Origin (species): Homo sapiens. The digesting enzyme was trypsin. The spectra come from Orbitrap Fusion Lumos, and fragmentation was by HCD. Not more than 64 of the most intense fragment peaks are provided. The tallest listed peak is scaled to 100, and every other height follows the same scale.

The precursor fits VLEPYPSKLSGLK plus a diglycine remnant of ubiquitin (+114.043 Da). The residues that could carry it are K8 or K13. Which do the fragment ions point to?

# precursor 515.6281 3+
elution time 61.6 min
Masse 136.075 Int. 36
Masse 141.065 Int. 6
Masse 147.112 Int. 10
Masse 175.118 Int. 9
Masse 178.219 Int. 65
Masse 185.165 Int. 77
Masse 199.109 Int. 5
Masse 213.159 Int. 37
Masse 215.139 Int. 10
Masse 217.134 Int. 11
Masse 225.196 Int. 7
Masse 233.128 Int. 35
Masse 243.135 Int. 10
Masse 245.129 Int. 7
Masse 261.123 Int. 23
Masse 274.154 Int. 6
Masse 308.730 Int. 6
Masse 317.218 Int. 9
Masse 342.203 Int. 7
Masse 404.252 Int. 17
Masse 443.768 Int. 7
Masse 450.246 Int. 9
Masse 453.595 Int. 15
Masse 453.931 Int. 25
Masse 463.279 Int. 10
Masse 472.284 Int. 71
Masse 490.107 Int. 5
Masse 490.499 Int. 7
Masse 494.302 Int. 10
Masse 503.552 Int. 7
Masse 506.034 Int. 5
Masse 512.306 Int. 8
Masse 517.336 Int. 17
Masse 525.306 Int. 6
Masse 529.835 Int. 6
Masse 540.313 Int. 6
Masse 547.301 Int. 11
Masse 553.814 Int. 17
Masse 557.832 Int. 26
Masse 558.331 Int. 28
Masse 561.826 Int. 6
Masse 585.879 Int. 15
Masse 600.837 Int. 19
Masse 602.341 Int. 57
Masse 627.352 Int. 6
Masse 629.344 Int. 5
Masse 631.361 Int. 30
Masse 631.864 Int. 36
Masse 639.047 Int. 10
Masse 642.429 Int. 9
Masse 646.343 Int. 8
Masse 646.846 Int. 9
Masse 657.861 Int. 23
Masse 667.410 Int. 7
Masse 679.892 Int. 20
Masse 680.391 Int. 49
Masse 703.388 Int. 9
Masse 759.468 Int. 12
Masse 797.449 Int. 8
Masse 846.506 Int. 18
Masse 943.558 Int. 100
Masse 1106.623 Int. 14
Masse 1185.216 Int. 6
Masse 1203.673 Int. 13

So it is K8: VLEPYPSK[GG]LSGLK. Localization to K8 is in line with y1 at 147.112, y4 at 404.252 and y5 at 517.336; localization to K13 is not.

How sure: confident
Matched peaks:
  136.075 Y immonium
  147.112 y1
  185.165 a2
  213.159 b2
  215.139 internal LE-CO
  233.128 internal PY-CO
  243.135 internal LE
  261.123 internal PY
  317.218 y3
  342.203 b3
  404.252 y4
  463.279 y8-H2O²⁺
  472.284 y8²⁺
  517.336 y5
  540.313 internal PSK[GG]L
  553.814 y9²⁺
  602.341 y10²⁺
  627.352 internal PSK[GG]LS
  657.861 y11-H2O²⁺
  759.468 y6
  846.506 y7
  943.558 y8
  1106.623 y9
  1203.673 y10